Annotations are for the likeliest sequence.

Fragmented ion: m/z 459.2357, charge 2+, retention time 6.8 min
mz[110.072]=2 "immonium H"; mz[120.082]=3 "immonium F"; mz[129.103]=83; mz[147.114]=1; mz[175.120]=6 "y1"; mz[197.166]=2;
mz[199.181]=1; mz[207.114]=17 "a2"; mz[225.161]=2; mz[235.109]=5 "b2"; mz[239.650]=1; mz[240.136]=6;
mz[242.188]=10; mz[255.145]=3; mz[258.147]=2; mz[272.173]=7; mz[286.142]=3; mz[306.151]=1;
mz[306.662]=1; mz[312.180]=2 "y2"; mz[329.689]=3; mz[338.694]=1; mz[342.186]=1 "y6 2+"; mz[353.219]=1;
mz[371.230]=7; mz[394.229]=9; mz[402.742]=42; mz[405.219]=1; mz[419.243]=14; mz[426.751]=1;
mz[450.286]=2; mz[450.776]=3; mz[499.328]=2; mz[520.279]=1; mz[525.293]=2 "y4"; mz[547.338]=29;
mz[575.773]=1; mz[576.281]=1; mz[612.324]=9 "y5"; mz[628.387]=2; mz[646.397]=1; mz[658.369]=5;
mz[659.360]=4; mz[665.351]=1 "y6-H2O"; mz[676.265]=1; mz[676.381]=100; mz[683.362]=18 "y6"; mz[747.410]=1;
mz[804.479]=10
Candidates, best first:
  SFASNVHR (80%)
  none of these (20%)

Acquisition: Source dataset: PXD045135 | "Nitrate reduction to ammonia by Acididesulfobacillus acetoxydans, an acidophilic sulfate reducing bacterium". Source organism: Acididesulfobacillus acetoxydans. Acididesulfobacillus acetoxydans, an acidophilic sulfate reducer, was grown with nitrate or sulfate as electron acceptor to find enzymes of dissimilatory nitrate reduction to ammonium. Comparative proteomics of four biological replicates per condition was performed. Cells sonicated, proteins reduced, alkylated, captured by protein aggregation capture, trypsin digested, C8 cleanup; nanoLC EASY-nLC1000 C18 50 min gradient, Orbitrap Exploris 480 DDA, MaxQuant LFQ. Experimental condition: strain: DSM 29876; material: cells; medium: anoxic basal medium with glycerol and yeast extract; time: mid-exponential phase; treatment: nitrate as electron acceptor (20 mM nitrate). Protease for the digest: trypsin. Fragmentation by HCD; spectra measured on Orbitrap Exploris 480.